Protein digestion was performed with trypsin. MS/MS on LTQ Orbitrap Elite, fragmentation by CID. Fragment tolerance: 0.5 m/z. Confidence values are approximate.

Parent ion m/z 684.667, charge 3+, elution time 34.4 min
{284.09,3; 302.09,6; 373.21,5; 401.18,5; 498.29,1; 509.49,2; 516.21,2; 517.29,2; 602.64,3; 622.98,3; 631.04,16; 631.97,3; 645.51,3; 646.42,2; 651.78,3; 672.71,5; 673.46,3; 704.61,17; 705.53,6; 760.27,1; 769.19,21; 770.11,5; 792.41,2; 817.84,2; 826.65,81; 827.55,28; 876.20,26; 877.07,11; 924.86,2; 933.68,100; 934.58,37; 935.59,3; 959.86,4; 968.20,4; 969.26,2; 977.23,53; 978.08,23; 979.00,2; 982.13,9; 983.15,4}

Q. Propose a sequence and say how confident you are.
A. VSDVDEFGSVEAQEEKKR (confident)

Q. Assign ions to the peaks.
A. 933.68 = y16^2 | 826.65 = y14^2 | 977.23 = y17^2 | 876.20 = y15^2 | 769.19 = y13^2 | 704.61 = y12^2 | 631.04 = y11^2 | 302.09 = b3 | 401.18 = b4 | 651.78 = y17^3 | 284.09 = b3-H2O | 602.64 = y10^2 | 673.46 = b13-H2O^2 | 516.21 = b5 | 792.41 = b7